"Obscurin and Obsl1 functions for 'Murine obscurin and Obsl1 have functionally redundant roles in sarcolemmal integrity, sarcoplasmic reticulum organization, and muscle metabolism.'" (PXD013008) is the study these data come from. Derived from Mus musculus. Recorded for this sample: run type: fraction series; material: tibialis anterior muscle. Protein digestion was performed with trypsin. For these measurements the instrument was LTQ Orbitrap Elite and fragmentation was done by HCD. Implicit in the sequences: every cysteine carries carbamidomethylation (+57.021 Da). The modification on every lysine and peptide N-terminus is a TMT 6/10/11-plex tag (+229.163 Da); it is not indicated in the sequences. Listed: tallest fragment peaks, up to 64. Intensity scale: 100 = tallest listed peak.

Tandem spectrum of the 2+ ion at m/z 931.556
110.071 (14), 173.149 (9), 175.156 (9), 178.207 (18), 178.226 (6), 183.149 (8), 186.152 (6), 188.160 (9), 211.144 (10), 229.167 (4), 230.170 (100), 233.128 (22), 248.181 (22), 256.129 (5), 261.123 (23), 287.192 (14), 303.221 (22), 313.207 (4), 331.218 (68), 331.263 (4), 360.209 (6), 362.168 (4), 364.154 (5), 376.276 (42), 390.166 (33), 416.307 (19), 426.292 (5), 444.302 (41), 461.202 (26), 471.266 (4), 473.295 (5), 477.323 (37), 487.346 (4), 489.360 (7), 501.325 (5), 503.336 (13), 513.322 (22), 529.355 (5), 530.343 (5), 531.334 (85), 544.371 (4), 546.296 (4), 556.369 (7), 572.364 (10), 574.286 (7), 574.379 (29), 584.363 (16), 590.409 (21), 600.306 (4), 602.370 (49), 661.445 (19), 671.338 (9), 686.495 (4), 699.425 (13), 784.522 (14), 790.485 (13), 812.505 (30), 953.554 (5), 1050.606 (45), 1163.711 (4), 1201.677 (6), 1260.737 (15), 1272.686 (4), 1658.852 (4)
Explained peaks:
- y1, 376.276
- y2, 477.323
- y3, 590.409
- y4, 661.445
- y5, 790.485
- y6, 953.554
- y7, 1050.606
- y9, 1260.737
- b1, 331.218
- b2, 444.302
- b3, 531.334
- b4, 602.370
- b5, 699.425
- b6, 812.505
- b9, 1201.677
- b2-18, 426.292
- b3-18, 513.322
- b4-18, 584.363
- a1, 303.221
- a2, 416.307
- a3, 503.336
- a4, 574.379
- internal-PL-28, 183.149
- internal-PL, 211.144
- internal-PY-28, 233.128
- internal-SAP, 256.129
- internal-PY, 261.123
- internal-PYE, 390.166
- internal-PYEA, 461.202
- internal-PYEAL, 574.286
- internal-PLPYE, 600.306
- internal-PLPYEA, 671.338
- tag ion, 230.170
Top candidate: TISAPLPYEALTK (confidence 0.99)
Mods: only the fixed ones
Monoisotopic mass: 1861.0966 Da
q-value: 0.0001
From protein: Phosphorylase b kinase regulatory subunit alpha, skeletal muscle isoform (Phka1, P18826)
Protein positions: 867-879
Neutral mass: 1861.097 Da